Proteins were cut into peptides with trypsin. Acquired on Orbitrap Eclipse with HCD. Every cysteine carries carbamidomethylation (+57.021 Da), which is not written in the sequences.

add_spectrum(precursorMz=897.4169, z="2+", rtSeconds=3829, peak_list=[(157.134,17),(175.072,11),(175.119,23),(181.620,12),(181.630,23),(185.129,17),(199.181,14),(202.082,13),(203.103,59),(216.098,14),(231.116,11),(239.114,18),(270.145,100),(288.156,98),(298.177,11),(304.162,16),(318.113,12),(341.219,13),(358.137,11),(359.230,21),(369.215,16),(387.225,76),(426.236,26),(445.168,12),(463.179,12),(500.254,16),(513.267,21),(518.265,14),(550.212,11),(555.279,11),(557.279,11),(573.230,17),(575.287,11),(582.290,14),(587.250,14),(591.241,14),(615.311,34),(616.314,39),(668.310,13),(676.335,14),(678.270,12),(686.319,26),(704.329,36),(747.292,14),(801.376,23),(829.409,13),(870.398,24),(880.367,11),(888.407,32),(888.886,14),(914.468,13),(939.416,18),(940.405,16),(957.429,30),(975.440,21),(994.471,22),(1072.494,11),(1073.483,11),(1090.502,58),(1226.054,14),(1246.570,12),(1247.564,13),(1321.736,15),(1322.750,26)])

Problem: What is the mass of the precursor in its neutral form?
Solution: Computed: 1792.819 Da. Method: (m/z − 1.00728) × 2.

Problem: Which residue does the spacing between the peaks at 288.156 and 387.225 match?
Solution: Subtraction gives 99.069, which matches the residue mass of valine (V) (99.068).

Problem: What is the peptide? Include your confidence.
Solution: SSIVMGEPISQSSSNSSP
Certainty: 0.99

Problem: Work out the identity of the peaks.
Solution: 203.103 [y_2] | 880.367 [y_9] | 1090.502 [y_11] | 175.072 [b_2] | 288.156 [b_3] | 387.225 [b_4] | 518.265 [b_5] | 575.287 [b_6] | 704.329 [b_7] | 801.376 [b_8] | 914.468 [b_9] | 975.440 [y_10-H2O] | 1072.494 [y_11-H2O] | 1073.483 [y_11-NH3] | 270.145 [b_3-H2O] | 369.215 [b_4-H2O] | 500.254 [b_5-H2O] | 557.279 [b_6-H2O] | 686.319 [b_7-H2O] | 359.230 [a_4] | 676.335 [a_7] | 888.407 [precursor-H2O++] | 202.082 [int SN] | 216.098 [int SQ] | 231.116 [int VM] | 298.177 [int PIS] | 318.113 [int MGE] | 426.236 [int PISQ] | 513.267 [int PISQS]

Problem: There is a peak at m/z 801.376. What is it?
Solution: What appears at m/z 801.376 is b_8, namely the first 8 residues (SSIVMGEP), charge 1+.

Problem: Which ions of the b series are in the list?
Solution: b2, b3, b4, b5, b6, b7, b8 and b9.

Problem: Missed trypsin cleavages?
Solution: Zero missed sites.